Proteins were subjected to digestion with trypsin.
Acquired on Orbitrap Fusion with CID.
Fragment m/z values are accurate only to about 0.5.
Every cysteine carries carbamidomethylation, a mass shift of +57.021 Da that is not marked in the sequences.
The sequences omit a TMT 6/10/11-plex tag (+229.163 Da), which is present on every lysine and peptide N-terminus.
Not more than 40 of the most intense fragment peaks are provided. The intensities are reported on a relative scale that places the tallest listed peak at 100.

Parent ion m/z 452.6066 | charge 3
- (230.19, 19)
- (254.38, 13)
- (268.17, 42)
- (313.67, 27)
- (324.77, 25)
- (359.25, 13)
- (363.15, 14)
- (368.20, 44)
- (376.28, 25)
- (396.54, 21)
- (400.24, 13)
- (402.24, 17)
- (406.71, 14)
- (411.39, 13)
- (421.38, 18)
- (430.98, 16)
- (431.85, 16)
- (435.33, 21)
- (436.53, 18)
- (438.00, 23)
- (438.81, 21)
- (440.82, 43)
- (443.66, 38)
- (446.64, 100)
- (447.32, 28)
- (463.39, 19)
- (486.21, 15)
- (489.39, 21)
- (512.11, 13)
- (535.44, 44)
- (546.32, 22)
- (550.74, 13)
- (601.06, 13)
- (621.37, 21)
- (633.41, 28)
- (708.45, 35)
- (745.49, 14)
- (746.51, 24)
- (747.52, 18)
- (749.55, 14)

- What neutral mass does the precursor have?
  The value is 1354.798 Da, the product of (m/z − 1.00728) and 3.

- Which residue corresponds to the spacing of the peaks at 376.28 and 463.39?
  Gap of 87.11 observed, consistent with residue mass 87.03 for serine (S).

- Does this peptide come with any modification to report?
  No modifications to list.

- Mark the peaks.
  y1 (376.28) | y2 (463.39) | y4 (621.37) | y5 (708.45) | y6^2+ (411.39) | b3 (535.44) | b3^2+ (268.17) | b4^2+ (324.77) | b5^2+ (368.20) | b7^2+ (447.32) | y1-NH3 or b5-H2O^2+ (359.25) | prec-H2O^3+ (446.64)

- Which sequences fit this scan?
  1. APHLSGTSK, probability 99%

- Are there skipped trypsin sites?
  It has none.